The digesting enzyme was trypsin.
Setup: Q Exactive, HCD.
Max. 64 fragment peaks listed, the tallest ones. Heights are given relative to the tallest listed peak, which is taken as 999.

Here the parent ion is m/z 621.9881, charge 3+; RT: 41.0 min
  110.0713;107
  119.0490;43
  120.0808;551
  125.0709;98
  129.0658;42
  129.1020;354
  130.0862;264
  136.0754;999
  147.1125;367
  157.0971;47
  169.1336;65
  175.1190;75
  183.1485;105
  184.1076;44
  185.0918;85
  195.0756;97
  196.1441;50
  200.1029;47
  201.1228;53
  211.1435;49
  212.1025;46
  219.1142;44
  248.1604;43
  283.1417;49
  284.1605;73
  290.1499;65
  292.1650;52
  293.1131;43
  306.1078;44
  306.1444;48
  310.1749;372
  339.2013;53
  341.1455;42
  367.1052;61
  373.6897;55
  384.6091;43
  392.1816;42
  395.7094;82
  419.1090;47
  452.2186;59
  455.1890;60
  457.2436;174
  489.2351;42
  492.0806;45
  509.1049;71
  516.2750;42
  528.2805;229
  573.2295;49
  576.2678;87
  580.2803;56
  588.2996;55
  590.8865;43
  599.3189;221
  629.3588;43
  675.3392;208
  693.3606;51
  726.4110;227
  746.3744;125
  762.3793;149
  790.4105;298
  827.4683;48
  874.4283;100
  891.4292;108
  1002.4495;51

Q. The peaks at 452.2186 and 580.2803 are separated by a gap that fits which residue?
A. The step is 128.0617; glutamine (Q) has residue mass 128.0586 and matches it.

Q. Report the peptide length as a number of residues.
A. Length: 17 residues.

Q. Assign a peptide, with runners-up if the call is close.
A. SPVYEVAQVTPLQAM[Oxidation]SK, secure, 99%

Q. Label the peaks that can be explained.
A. 129.1020 is y1-H2O; 130.0862 is y1-NH3; 136.0754 is Imm-Y; 147.1125 is y1; 157.0971 is a2; 185.0918 is b2; 284.1605 is b3; 339.2013 is internal PLQ; 392.1816 is internal VYE; 395.7094 is y7++; 452.2186 is y4; 489.2351 is internal PVYE; 516.2750 is y5-CH4SO; 576.2678 is b5; 580.2803 is y5; 588.2996 is internal PVYEV; 629.3588 is y6-CH4SO; 675.3392 is b6; 693.3606 is y6; 726.4110 is y7-CH4SO; 746.3744 is b7; 790.4105 is y7; 827.4683 is y8-CH4SO; 874.4283 is b8

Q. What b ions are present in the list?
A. b2, b3, b5, b6, b7 and b8.

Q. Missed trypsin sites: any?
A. No.